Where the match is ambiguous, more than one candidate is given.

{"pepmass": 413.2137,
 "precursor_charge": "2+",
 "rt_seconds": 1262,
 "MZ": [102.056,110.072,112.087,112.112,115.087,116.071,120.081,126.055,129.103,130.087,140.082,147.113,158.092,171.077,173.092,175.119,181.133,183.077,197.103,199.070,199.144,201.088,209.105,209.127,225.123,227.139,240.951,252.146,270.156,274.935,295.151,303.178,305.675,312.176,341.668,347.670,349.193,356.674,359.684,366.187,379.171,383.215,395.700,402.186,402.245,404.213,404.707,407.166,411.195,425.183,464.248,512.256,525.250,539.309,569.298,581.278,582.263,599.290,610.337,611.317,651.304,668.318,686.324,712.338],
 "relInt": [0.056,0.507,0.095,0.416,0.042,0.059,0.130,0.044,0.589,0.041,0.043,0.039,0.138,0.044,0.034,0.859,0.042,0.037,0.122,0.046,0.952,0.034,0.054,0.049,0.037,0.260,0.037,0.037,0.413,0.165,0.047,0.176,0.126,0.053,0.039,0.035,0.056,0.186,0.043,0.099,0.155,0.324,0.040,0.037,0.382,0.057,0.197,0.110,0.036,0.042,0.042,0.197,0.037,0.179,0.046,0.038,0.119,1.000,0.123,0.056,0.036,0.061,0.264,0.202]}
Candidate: [Delta:H(2)C(2)]-ISSEAHR (confidence 65%) or another sequence or form (confidence 35%)
Observed mass: 824.413 Da
Annotated peaks:
175.119: y1
312.176: y2
383.215: y3
512.256: y4
599.290: y5
686.324: y6
227.139: b2
651.304: b6
158.092: y1-NH3
295.151: y2-NH3
366.187: y3-NH3
581.278: y5-H2O
582.263: y5-NH3
668.318: y6-H2O
209.127: b2-H2O
112.112: a1
199.144: a2
404.213: prec-H2O 2+
404.707: prec-NH3 2+
173.092: int(EA-CO)
183.077: int(EA-H2O)
201.088: int(EA)
209.105: int(AH)
102.056: E immonium
110.072: H immonium
112.087: R-NH3 immonium

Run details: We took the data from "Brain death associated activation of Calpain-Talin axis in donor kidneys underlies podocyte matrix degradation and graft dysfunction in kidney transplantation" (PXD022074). Sample organism: Homo sapiens. The protease used was trypsin. Spectrometer: Q Exactive HF.